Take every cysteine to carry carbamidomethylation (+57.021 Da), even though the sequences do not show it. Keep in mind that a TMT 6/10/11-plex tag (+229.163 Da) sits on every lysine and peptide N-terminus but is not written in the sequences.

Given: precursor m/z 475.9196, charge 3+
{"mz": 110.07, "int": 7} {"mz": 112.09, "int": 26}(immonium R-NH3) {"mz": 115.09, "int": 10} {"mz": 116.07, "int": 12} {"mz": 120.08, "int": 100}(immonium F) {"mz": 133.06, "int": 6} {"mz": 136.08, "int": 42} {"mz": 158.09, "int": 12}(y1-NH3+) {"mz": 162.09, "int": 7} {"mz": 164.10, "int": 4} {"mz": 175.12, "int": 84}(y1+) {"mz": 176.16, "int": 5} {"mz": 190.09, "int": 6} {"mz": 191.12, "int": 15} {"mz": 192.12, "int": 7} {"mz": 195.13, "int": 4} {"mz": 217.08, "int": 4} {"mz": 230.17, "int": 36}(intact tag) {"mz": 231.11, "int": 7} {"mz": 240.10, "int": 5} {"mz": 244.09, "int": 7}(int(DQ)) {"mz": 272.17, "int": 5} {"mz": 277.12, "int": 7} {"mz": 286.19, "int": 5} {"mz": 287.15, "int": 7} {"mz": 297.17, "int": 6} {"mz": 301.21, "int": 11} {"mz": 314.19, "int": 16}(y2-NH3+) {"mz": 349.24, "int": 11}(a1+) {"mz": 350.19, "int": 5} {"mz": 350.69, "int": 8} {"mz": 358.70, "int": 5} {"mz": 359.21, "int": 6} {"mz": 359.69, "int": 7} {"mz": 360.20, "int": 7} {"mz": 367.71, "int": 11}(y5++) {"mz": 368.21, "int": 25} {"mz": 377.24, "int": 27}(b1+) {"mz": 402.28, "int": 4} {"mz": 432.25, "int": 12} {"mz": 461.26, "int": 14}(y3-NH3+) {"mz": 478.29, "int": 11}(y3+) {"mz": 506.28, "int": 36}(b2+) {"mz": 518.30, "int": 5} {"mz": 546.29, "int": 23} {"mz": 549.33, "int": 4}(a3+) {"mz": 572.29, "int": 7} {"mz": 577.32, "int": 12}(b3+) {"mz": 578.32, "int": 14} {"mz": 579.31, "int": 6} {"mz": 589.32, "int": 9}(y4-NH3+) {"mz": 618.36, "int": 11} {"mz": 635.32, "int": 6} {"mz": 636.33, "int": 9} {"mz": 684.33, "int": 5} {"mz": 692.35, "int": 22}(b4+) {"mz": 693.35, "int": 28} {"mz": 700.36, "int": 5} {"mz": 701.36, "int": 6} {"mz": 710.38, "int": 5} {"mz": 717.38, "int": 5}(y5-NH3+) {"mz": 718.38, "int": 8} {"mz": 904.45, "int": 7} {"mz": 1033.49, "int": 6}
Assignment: FEADQQFRR
Confidence in the match: very strong
Bonds covered: 6 of 8 | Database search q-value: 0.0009

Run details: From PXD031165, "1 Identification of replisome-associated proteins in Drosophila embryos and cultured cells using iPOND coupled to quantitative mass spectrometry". The sample was taken from Drosophila melanogaster. Proteolysis: trypsin. Note that fragmentation was by HCD.